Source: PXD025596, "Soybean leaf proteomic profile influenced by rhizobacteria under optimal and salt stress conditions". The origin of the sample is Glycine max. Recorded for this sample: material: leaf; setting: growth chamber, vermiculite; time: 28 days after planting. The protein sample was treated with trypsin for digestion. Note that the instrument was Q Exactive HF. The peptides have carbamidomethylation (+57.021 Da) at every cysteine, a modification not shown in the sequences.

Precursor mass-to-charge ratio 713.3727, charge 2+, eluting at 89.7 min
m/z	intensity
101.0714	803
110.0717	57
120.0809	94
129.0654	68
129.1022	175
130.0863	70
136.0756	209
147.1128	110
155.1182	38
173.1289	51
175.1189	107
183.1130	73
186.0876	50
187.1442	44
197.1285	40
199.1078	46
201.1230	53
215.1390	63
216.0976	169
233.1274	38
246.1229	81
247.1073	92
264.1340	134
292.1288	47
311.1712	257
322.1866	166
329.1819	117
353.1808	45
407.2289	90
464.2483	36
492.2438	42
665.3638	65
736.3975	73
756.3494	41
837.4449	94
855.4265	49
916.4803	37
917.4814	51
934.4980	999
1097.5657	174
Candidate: LSQYPTATIEFR (confidence 99%)
Modifications: none | Monoisotopic mass: 1424.7300 Da | Bond coverage: 8 of 11 | Residues whose order the peaks leave open: L1-S2, T8-E10
Marked peaks: 101.0714 (imm(Q)), 120.0809 (imm(F)), 136.0756 (imm(Y)), 173.1289 (a2), 175.1189 (y1), 183.1130 (b2-H2O), 187.1442 (int. TI-CO), 197.1285 (int. TI-H2O), 199.1078 (int. PT), 201.1230 (b2), 215.1390 (int. TI), 216.0976 (int. SQ), 264.1340 (int. QY-CO), 292.1288 (int. QY), 311.1712 (b3-H2O), 322.1866 (y2), 329.1819 (b3), 464.2483 (a4), 492.2438 (b4), 665.3638 (y5), 736.3975 (y6), 837.4449 (y7), 916.4803 (y8-H2O), 934.4980 (y8), 1097.5657 (y9)